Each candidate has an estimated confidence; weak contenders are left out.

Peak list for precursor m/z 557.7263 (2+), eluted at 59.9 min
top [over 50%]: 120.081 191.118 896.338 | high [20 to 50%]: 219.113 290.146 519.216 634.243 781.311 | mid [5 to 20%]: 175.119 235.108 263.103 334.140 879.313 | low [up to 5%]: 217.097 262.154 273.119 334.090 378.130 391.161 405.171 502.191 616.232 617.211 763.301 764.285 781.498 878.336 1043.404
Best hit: AFDFDNDDR (prob. 99%)
Modifications: none
Error: +1.6 ppm
Intensity explained: 99%
Bond coverage: 8 of 8
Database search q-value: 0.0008
Protein's organism: Ramazzottius varieornatus
Measured neutral mass: 1113.438 Da
Termini: one end was not made by the enzyme
Residues the ladder does not order: none
Interpreted peaks: imm F 120.081; y1 175.119; a2 191.118; b2 219.113; int FD-CO 235.108; int FD 263.103; y2-NH3 273.119; y2 290.146; b3 334.140; int DFD 378.130; y6 2+ 391.161; y3 405.171; y4-NH3 502.191; y4 519.216; y5-H2O 616.232; y5-NH3 617.211; y5 634.243; y6-H2O 763.301; y6-NH3 764.285; y6 781.311; y7-H2O 878.336; y7-NH3 879.313; y7 896.338; y8 1043.404

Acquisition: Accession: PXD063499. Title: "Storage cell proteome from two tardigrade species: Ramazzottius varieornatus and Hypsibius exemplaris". Species listed for the study: Ramazzottius varieornatus and Hypsibius exemplaris. Recorded for this sample: material: storage cells; treatment: starved 48 h. Proteins were digested with trypsin. Acquired on Orbitrap Exploris 480 with HCD.